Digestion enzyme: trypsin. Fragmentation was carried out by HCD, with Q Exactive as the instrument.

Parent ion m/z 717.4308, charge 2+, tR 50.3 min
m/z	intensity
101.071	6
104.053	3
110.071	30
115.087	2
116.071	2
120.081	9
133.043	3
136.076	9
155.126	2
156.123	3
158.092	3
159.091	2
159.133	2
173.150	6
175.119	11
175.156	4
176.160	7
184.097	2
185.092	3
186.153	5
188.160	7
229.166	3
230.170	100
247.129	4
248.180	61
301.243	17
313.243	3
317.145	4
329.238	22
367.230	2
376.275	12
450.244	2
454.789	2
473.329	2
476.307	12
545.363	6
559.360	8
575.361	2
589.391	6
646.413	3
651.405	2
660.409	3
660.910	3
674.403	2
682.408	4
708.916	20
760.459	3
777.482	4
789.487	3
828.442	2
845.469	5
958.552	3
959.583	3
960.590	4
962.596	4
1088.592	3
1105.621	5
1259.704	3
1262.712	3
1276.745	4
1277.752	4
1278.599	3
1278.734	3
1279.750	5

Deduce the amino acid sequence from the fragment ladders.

Precursor record: m/z 717.4308 | charge 2+ | neutral mass 1432.847 Da.

From the C-terminus, the y series, with water plus one proton (19.018) as its origin:
y? 317.145: +298.127 = an unread stretch
y? 674.403: +357.258 = K(+229.16)
y? 845.469: +171.066 = a mass that would fit G + N
y? 958.552: +113.083 = L/I
y? 1105.621: +147.069 = F
Last y ion to MH+: 328.23 = V with the terminal +229.16

From the N-terminus, the b series, with one proton (1.007) as its origin:
b1 329.238: +328.231 = V with the terminal +229.16
b2 476.307: +147.069 = F
b3 589.391: +113.084 = L/I
b4 646.413: +57.022 = G
b5 760.459: +114.046 = N

What the steps support is (+229.16)-VFLGNK(+229.16){298.127}; they leave the rest open. I and L are not distinguished.

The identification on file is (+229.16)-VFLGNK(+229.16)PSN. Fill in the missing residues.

298.127 = PSN (calculated 298.128)
The peptide's calculated mass is 1432.844 Da.

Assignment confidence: firm, 99%
Labelled peaks: 317.145 is y3, 674.403 is y4, 845.469 is y6, 958.552 is y7, 1105.621 is y8, 329.238 is b1, 476.307 is b2, 589.391 is b3, 646.413 is b4, 760.459 is b5, 559.360 is b6++, 651.405 is b8++, 828.442 is y6-NH3, 1088.592 is y8-NH3, 301.243 is a1, 708.916 is parent-NH3++, 120.081 is imm F, 230.170 is intact tag